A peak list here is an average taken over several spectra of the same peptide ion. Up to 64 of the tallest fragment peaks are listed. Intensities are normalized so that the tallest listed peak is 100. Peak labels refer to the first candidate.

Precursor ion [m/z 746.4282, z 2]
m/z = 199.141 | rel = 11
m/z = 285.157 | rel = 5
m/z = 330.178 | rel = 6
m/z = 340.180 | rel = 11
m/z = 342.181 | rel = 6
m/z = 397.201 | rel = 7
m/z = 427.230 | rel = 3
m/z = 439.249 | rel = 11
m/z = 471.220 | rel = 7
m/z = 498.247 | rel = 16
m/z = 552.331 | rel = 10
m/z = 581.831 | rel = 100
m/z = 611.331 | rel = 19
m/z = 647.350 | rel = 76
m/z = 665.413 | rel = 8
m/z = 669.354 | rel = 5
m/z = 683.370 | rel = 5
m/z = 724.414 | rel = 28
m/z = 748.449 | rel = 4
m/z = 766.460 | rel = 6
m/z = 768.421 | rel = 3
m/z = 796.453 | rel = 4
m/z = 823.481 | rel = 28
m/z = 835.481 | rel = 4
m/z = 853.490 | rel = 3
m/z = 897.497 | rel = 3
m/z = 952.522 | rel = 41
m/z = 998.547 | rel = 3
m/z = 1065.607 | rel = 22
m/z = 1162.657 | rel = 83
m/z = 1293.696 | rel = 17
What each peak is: {"199.141": "b2+", "330.178": "b3+", "340.180": "int(PLE)", "342.181": "int(MPL)", "397.201": "y3+", "427.230": "b4+", "439.249": "int(PLEV)", "471.220": "int(MPLE)", "498.247": "y4+", "552.331": "int(PLEVL)", "581.831": "y10++", "611.331": "y5+", "647.350": "y11++", "665.413": "int(PLEVLL)", "669.354": "b6+", "724.414": "y6+", "768.421": "b7+", "823.481": "y7+", "952.522": "y8+", "1065.607": "y9+", "1162.657": "y10+", "1293.696": "y11+"}
Candidates, best first: {"VVMPLEVLLTSYK": 0.99}
Molecular formula: C70H118N14O19S
Monoisotopic mass: 1490.8418 Da
Bonds covered: 9 of 12
Stretches of unproven order: S11-K13

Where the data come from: Organism: Zea mays. Fragmentation | CID.